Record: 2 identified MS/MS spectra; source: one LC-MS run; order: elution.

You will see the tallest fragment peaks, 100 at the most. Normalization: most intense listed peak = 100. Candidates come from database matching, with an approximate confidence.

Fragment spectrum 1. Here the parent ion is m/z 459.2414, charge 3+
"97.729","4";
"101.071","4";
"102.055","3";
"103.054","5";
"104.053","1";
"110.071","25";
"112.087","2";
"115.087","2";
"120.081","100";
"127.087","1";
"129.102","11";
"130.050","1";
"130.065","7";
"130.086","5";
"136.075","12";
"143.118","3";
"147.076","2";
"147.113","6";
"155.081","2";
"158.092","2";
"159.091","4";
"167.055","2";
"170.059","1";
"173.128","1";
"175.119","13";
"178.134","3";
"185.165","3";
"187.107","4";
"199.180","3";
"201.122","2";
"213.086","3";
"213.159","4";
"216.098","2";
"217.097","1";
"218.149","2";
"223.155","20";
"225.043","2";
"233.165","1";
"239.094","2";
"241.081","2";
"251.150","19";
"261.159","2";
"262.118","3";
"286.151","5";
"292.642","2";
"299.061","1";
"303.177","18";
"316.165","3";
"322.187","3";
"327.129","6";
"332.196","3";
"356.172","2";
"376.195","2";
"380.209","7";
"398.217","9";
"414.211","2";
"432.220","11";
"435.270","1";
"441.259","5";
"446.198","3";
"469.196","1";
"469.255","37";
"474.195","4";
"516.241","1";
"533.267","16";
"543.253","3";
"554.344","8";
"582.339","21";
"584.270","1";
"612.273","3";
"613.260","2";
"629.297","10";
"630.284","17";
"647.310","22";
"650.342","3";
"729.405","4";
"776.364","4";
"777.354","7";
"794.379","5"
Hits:
#1 HIFALFNTEQR: 0.99
Calculated mass: 1374.7044 Da
Protein match: Dynamin-1 (Dnm1, P39053)
Order taken from the database: H1-I2
Matched peaks:
y1 175.119
y2 303.177
y3 432.220
y4 533.267
y5 647.310
y6 794.379
b2 251.150
b3 398.217
b4 469.255
b5 582.339
b6 729.405
y1-NH3 158.092
y2-NH3 286.151
y3-H2O 414.211
y4-NH3 516.241
y5-H2O 629.297
y5-NH3 630.284
y6-H2O 776.364
y6-NH3 777.354
b3-H2O 380.209
a2 223.155
a4 441.259
a5 554.344
int. NT 216.098
int. IF-CO 233.165
int. IF 261.159
int. FN 262.118
int. IFA 332.196
imm Q 101.071
imm E 102.055
imm H 110.071
imm R-NH3 112.087
imm F 120.081

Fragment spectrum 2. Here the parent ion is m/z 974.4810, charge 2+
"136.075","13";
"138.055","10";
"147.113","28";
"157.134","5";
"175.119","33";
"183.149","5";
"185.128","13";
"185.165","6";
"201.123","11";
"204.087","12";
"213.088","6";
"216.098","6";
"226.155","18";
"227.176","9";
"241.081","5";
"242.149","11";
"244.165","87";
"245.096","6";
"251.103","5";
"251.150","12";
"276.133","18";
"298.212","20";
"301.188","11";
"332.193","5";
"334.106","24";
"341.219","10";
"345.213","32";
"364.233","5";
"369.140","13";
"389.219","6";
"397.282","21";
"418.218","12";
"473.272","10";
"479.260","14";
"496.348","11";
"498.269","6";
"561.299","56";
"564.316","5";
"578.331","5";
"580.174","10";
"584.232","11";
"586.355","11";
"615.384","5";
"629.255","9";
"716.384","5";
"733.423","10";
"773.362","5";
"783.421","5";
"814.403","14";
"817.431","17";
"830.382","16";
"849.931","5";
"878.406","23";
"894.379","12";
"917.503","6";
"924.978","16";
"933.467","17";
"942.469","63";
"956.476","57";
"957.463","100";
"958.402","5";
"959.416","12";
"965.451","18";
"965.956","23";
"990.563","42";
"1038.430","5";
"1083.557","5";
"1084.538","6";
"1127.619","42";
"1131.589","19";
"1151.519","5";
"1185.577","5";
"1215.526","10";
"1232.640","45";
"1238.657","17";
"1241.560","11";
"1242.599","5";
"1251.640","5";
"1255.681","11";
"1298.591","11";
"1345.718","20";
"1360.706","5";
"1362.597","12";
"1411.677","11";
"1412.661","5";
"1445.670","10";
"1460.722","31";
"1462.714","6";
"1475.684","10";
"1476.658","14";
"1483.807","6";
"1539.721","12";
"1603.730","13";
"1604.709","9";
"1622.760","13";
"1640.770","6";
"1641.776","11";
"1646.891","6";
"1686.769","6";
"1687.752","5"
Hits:
#1 EEQSQITSQVTGQIGWR selected as M+1: 0.90
#2 GEM(+15.99)MDLQHGSLFLKTPK: 0.05
Calculated mass: 1945.9494 Da
Order taken from the database: E1-Q5, S8-V10, G12-I14, G15-W16
Matched peaks, assuming the first:
y1 175.119
y3 418.218
y6 716.384
y7 817.431
y10 1131.589
y11 1232.640
y12 1345.718
b2-H2O 241.081
b3-H2O 369.140
b5-H2O 584.232

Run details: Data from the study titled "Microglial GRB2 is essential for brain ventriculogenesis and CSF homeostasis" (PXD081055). The sample comes from Mus musculus. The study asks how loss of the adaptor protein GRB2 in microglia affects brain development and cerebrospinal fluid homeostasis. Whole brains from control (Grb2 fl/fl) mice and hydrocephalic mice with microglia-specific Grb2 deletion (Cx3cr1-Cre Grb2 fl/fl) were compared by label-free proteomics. The sample: material: whole brain; genotype: microglia-specific Grb2 knockout (Cx3cr1-Cre Grb2 fl/fl); health: hydrocephalus. Digestion was done with trypsin. Instrument: Q Exactive Plus, HCD.